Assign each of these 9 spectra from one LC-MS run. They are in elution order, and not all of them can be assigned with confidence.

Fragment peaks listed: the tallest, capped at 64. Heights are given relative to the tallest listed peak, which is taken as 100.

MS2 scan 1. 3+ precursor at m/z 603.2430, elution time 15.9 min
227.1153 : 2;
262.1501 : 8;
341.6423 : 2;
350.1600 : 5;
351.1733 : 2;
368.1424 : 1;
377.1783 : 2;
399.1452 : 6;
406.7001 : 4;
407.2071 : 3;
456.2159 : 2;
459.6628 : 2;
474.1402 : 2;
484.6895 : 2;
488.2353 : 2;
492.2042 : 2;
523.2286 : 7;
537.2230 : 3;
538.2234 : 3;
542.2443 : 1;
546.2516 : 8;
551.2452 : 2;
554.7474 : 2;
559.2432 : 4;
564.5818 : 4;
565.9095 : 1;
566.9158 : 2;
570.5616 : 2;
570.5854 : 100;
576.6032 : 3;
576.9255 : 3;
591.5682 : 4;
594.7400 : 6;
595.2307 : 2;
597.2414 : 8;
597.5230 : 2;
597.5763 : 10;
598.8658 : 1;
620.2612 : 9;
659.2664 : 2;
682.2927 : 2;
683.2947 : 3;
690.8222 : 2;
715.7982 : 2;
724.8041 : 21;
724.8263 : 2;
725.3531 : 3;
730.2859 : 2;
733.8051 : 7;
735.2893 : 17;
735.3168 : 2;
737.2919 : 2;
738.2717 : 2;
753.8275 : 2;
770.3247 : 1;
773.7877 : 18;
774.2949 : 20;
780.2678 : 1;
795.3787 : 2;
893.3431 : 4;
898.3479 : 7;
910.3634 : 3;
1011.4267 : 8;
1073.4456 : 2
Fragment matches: 227.12: b2-NH3, 262.15: y2, 341.64: b5^2, 350.16: b6-H3PO4^2, 368.14: y6^2, 377.18: y3, 399.15: b6^2, 406.70: b7-H3PO4^2, 488.24: b8-H3PO4^2, 492.20: y4, 537.22: b8^2, 570.59: precursor-H3PO4^3, 594.74: b9^2, 595.23: int(RS[Phospho]RD), 597.24: precursor-H2O^3, 597.58: precursor-NH3^3, 620.26: y5, 724.80: b12-H3PO4^2, 733.81: y12-H3PO4^2, 735.29: y6, 773.79: b12^2, 774.29: y12-NH3^2, 780.27: b6-NH3, 893.34: b7-NH3, 898.35: y7, 910.36: b7, 1011.43: y8, 1073.45: b8
Candidate: SRS[Phospho]RDDLYDQDDSR, probability 80% / S[Phospho]RSRDDLYDQDDSR, probability 15%
These differ only in where the modification sits.
Protein: Lipolysis-stimulated lipoprotein receptor (LSR, Q86X29); Position in protein: 528-541

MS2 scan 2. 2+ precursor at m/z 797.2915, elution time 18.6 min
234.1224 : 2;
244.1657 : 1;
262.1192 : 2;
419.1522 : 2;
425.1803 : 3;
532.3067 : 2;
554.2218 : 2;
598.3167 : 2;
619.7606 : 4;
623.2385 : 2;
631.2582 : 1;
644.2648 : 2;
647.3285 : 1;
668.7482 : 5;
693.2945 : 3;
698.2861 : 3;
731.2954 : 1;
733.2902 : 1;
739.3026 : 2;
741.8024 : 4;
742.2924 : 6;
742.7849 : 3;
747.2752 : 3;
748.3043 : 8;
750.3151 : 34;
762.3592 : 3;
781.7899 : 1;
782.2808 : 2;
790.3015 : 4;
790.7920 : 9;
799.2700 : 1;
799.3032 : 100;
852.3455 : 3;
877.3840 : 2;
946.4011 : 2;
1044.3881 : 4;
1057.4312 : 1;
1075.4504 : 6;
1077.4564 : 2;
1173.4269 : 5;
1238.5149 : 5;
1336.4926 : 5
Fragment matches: 244.17: y2, 419.15: b4-H3PO4, 598.32: y5, 631.26: y12-H3PO4^2, 644.26: b7-H3PO4, 731.30: b8-H3PO4, 748.30: precursor-H3PO4^2, 852.35: y7, 1077.46: y10
Candidate: YADS[Phospho]PGASS[Phospho]PEQPK, probability 85%
Explained intensity: 8%; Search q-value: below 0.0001; Protein: ETS-related transcription factor Elf-1 (ELF1, P32519); Position in protein: 160-173

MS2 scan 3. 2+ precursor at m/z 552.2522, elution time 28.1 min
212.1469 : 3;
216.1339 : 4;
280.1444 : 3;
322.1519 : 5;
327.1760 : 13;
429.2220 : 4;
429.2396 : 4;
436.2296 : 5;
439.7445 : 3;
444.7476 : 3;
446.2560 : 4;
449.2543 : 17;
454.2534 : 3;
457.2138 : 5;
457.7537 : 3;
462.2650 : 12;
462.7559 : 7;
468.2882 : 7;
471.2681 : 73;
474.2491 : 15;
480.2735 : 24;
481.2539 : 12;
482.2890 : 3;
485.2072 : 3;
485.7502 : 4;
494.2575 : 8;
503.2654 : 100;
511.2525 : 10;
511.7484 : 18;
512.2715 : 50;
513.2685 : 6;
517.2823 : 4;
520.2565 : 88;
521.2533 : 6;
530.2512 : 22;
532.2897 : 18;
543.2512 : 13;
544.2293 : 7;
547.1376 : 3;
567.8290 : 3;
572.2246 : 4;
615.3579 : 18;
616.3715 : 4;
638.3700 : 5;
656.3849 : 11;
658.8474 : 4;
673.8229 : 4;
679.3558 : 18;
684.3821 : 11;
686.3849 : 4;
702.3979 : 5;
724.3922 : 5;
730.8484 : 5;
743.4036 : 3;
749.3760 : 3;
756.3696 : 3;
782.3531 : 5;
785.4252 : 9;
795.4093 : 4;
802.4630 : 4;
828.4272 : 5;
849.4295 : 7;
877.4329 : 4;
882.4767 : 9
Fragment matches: 322.15: y2, 327.18: b3-H3PO4, 468.29: y4-CH4SO, 474.25: b4-H3PO4, 503.27: precursor-H3PO4^2, 520.26: precursor-CH4SO^2, 532.29: y4, 543.25: precursor-H2O^2, 572.22: b4, 615.36: y5-CH4SO, 679.36: y5, 684.38: b6-H3PO4, 782.35: b6, 849.43: y7-H3PO4
Candidate: RTS[Phospho]FPLM[Oxidation]R, probability 85% / RT[Phospho]SFPLM[Oxidation]R, probability 10%
These differ only in where the modification sits.
Explained intensity: 43%; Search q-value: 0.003; Protein: SUN domain-containing ossification factor (SUCO, Q9UBS9); Position in protein: 1071-1078

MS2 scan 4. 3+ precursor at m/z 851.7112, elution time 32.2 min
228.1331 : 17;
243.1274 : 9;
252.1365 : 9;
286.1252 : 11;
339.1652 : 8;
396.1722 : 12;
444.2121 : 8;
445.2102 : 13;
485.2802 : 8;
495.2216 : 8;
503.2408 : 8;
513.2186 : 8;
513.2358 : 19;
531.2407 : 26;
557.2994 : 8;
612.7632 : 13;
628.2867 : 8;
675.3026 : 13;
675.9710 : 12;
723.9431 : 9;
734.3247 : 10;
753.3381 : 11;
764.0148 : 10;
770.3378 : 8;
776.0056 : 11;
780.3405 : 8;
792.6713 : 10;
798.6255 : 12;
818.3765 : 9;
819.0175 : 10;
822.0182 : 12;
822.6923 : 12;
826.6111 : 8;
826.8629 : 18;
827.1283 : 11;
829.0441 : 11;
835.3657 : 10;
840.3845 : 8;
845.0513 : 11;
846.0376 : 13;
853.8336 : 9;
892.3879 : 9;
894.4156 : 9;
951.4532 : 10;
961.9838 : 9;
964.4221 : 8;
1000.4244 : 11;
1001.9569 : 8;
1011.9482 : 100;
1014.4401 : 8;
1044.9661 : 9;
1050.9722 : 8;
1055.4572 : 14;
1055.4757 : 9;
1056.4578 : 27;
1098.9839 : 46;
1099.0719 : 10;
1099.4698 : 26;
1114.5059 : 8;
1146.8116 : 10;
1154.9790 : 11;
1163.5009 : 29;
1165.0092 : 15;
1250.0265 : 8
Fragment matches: 228.13: b3, 339.17: b4-H2O, 444.21: b5, 513.24: b6-H2O, 531.24: b6, 557.30: y5, 612.76: y10^2, 628.29: b7, 776.01: y21^3, 846.04: precursor-NH3^3, 892.39: y15^2, 1011.95: y18^2, 1055.48: y19^2, 1098.98: y20^2, 1114.51: y21-H3PO4^2, 1154.98: y21-NH3^2, 1163.50: y21^2
Candidate: AGVESSPAADTTELSPC[Carbamidomethyl]RS[Phospho]PSTPR, probability 40% / AGVESSPAADTTELS[Phospho]PC[Carbamidomethyl]RSPSTPR, probability 40%
These differ only in where the modification sits.
Protein: Ras-specific guanine nucleotide-releasing factor 2 (RASGRF2, O14827); Position in protein: 834-857

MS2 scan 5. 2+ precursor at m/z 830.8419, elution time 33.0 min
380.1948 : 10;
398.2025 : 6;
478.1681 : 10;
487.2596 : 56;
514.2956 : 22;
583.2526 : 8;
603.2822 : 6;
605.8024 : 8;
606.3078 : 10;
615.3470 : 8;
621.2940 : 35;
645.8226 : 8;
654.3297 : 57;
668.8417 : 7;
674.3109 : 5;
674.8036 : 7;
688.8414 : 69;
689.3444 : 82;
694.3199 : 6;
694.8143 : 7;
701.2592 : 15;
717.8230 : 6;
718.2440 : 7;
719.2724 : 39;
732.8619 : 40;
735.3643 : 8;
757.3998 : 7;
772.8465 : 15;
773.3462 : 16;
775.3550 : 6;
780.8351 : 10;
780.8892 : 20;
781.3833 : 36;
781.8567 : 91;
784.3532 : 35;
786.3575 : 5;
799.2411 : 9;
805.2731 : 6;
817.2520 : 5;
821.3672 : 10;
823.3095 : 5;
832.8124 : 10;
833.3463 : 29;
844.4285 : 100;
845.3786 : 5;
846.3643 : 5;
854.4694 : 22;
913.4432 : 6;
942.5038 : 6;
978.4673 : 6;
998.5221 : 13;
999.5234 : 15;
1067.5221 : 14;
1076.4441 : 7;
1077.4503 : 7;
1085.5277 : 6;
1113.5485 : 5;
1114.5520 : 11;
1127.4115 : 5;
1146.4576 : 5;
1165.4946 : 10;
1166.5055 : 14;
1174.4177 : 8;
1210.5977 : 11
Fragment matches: 398.20: b5-H3PO4, 478.17: b5-H2O, 487.26: y4, 583.25: y10^2, 674.31: y12-H3PO4^2, 717.82: y13-H3PO4^2, 719.27: b8-H3PO4, 781.86: precursor-H3PO4^2, 799.24: b8-H2O, 817.25: b8, 844.43: y7, 913.44: y8-H3PO4, 1067.52: y10-H3PO4, 1076.44: b11-H3PO4, 1077.45: b11-H3PO4 iso1, 1165.49: y10, 1166.51: y10 iso1, 1174.42: b11
Candidate: AGSIS[Phospho]PGS[Phospho]PPYPQSR, probability 75% / AGS[Phospho]ISPGS[Phospho]PPYPQSR, probability 15%
These differ only in where the modification sits.
Protein: Tensin-2 (TNS2, Q63HR2); Position in protein: 828-842

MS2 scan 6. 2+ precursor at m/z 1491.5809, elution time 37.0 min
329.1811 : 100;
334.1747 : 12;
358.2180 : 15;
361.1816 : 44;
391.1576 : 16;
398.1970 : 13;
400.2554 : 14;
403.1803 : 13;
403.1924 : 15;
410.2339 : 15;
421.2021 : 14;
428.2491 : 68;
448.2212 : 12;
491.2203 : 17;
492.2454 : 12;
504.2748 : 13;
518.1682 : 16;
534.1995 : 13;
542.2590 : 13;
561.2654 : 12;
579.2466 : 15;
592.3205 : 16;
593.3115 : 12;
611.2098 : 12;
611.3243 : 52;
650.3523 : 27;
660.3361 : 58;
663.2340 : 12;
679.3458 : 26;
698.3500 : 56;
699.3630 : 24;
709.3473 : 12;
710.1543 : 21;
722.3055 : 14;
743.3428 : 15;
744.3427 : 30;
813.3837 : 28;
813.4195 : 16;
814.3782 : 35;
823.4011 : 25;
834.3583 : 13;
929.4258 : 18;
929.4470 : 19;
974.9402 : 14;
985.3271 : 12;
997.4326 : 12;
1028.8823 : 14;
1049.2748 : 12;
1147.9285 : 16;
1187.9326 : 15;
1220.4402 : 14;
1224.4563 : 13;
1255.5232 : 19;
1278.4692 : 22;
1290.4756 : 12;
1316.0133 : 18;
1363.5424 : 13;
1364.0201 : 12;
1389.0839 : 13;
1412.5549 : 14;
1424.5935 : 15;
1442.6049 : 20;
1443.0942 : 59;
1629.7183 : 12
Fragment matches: 329.18: b4, 334.17: int(AVY), 361.18: y3, 400.26: a5, 428.25: b5, 593.31: y5-H2O, 611.32: y5, 660.34: b7-H2O, 698.35: y6, 813.38: y7, 823.40: b8-H2O, 1224.46: y10, 1255.52: y11-H3PO4, 1412.55: y24^2, 1442.60: precursor-H3PO4^2, 1443.09: precursor-H3PO4^2 iso1
Candidate: SAVAVYSYSC[Carbamidomethyl]EGPEEES[Phospho]EDDSHLEGR, probability 90%
Explained intensity: 44%; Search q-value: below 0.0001; Protein: Alpha-ketoglutarate-dependent dioxygenase FTO (FTO, Q9C0B1); Position in protein: 240-265

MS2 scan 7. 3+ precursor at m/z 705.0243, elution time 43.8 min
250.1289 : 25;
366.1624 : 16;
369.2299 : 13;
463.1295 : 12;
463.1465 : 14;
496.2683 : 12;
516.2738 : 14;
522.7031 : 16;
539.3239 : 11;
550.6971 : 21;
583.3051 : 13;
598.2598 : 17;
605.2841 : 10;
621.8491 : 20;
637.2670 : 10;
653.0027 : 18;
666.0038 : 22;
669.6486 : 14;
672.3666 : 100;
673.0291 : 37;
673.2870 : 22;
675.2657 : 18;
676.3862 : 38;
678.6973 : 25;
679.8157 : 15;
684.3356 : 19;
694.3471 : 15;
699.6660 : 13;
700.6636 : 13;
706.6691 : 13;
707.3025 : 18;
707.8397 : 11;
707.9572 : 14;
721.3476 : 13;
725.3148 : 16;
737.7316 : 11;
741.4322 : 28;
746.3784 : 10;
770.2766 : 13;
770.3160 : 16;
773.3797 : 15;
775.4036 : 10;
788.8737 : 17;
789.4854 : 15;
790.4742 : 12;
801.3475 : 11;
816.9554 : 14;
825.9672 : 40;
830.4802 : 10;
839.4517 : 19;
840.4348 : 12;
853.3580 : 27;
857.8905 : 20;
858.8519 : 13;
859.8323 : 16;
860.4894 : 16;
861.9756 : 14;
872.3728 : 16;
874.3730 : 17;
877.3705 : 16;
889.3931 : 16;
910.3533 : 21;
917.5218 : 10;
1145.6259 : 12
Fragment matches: 463.13: b4, 539.32: y5, 621.85: y12^2, 672.37: y13^2, 676.39: y6, 770.32: b7, 773.38: b8-H3PO4, 789.49: y7, 816.96: y16-H2O^2, 825.97: y16^2, 853.36: b8-H2O, 860.49: y17-H3PO4^2, 917.52: y9, 1145.63: y11
Candidate: GTHS[Phospho]PPLTPEVAGLHGPRPL, probability 75% / GT[Phospho]HSPPLTPEVAGLHGPRPL, probability 15%
These differ only in where the modification sits.
Protein: Calpain-15 (CAPN15, O75808); Position in protein: 1067-1086

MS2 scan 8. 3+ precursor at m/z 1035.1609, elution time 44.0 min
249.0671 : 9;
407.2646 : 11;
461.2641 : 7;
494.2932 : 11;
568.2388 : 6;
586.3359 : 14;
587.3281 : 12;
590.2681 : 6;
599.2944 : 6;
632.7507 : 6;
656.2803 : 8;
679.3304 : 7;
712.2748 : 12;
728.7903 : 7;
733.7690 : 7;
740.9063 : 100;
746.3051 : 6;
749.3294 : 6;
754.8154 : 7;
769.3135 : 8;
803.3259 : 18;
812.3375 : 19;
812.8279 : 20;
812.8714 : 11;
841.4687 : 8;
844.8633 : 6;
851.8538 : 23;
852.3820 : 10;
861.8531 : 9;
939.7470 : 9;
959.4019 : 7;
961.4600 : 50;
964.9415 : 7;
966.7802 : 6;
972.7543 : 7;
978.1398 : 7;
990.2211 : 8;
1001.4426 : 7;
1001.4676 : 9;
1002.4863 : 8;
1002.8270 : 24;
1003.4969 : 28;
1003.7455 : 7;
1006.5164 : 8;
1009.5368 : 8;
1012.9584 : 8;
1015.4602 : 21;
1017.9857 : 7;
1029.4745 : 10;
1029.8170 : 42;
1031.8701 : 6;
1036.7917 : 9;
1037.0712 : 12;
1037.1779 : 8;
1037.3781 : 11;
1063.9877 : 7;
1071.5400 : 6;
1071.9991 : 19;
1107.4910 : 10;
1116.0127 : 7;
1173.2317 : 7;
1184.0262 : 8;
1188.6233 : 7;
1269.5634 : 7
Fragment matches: 407.26: int(PPVL), 586.34: y6, 712.27: b12^2, 740.91: y15^2, 803.33: b14-H2O^2, 812.34: b14^2, 851.85: b15-H2O^2, 961.46: y10, 1002.49: precursor-H3PO4^3, 1002.83: precursor-H3PO4^3 iso1, 1015.46: b18^2, 1029.47: precursor-NH3^3, 1072.00: b19^2
Candidate: S[Phospho]SQASQNRHSMEISPPVLISSSNPTAAAR, probability 45% / SS[Phospho]QASQNRHSMEISPPVLISSSNPTAAAR, probability 5%
These differ only in where the modification sits.

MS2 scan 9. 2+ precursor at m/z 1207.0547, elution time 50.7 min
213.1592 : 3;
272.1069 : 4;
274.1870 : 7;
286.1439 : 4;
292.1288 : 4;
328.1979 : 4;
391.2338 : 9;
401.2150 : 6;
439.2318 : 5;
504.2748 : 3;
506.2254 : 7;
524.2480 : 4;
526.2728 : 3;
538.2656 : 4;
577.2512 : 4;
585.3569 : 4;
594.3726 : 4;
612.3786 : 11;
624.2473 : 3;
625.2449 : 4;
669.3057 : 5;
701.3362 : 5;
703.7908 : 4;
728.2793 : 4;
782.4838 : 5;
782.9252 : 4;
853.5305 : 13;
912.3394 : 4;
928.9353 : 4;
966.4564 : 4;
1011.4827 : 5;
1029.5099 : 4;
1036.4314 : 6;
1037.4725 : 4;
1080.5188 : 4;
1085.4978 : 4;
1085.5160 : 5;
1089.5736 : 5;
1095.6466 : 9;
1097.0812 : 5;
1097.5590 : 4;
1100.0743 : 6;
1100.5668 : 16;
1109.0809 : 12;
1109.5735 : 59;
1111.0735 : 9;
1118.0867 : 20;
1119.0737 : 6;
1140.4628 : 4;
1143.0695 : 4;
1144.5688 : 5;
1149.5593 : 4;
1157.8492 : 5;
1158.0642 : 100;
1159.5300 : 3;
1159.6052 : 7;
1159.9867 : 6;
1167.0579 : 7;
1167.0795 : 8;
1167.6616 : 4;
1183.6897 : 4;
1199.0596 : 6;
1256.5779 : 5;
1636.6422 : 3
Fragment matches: 274.19: y2, 612.38: y5, 782.48: y7, 782.93: y14-H3PO4^2, 853.53: y8, 1036.43: b8, 1085.50: y18^2, 1095.65: y10, 1158.06: precursor-H3PO4^2
Candidate: GWRPSS[Phospho]REDS[Phospho]LEAGLPLQVR, probability 55% / GWRPS[Phospho]SREDS[Phospho]LEAGLPLQVR, probability 30%
These differ only in where the modification sits.
Protein: Chromogranin-A (CHGA, P10645); Position in protein: 393-412

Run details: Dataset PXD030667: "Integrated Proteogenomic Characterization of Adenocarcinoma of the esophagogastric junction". The origin of the sample is Homo sapiens. Proteogenomic study of adenocarcinoma of the esophagogastric junction (AEG), profiling the proteome and phosphoproteome of tumor tissues and paired normal adjacent tissues from 103 untreated patients. Tumor versus normal differences and proteomic subtypes of tumors were examined. Proteins were cut into peptides with trypsin. Which instrument? autoflex.